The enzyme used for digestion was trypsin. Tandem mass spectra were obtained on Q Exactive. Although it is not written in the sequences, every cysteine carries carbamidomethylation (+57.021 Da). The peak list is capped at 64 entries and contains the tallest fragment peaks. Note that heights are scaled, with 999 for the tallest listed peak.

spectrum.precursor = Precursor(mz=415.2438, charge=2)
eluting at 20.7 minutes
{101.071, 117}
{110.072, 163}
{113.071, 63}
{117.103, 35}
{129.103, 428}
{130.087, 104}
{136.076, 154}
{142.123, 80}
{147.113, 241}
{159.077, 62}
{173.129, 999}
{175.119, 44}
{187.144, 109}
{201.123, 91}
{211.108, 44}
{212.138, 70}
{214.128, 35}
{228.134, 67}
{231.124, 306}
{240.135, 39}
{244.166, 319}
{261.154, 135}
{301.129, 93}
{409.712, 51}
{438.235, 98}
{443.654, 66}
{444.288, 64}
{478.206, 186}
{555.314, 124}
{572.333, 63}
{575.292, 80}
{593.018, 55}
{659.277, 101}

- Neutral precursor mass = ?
  828.473 Da; that is (m/z − 1.00728) times 2.

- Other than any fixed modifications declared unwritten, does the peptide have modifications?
  None.

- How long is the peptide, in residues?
  8 amino acid residues.

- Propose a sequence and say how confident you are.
  GTVQVTPK
Probability: 0.99
Next best: none close

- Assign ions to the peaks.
  imm Q (101.071) | y1-18 (129.103) | y1-17 (130.087) | y1 (147.113) | b2 (159.077) | y4-17^2 (214.128) | b3-18 (240.135) | y2 (244.166) | y5-17 (555.314)

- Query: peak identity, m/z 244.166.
  The peak at m/z 244.166 belongs to y2, i.e. the last 2 residues (PK), charge 1+.

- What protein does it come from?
  Alpha-2-macroglobulin domain-containing protein (HMPREF9195_01660, A0AA87NR55, Treponema medium), residues 1023 to 1030.